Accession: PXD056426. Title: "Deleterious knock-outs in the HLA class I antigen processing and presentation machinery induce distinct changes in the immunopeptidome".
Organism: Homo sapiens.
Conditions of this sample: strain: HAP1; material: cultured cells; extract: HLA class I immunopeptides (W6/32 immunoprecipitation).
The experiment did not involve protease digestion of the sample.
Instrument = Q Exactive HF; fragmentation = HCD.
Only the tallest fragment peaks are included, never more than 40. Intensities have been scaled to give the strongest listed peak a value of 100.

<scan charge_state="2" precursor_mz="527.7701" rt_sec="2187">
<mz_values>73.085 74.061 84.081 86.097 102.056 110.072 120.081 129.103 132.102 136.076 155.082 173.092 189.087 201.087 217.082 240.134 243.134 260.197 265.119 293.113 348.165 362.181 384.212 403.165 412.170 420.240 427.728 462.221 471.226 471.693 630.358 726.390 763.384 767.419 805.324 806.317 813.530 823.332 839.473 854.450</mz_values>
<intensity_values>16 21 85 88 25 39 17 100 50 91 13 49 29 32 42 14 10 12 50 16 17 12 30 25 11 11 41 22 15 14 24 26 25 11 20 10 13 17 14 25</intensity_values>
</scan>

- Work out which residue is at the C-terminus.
  L/I, leucine or isoleucine.

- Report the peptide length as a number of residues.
  It has 9 residues.

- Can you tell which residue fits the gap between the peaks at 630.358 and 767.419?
  Subtraction gives 137.061, which matches the residue mass of histidine (H) (137.059).

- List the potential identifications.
  AESHNRIDL
Match confidence: 99%

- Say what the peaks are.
  immonium L/I 86.097, immonium E 102.056, immonium H 110.072, y1 132.102, a2 173.092, b2 201.087, b6 2+ 348.165, y6 2+ 384.212, y7 2+ 427.728, b8 2+ 462.221, y5 630.358, y6 767.419, y7 854.450

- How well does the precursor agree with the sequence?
  Calculated m/z: 527.7674; error: +5.0 ppm.

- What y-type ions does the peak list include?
  y1, y5, y6 and y7.

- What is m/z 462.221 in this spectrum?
  Peak m/z 462.221 -> b8 2+: the first 8 residues (AESHNRID), charge 2+.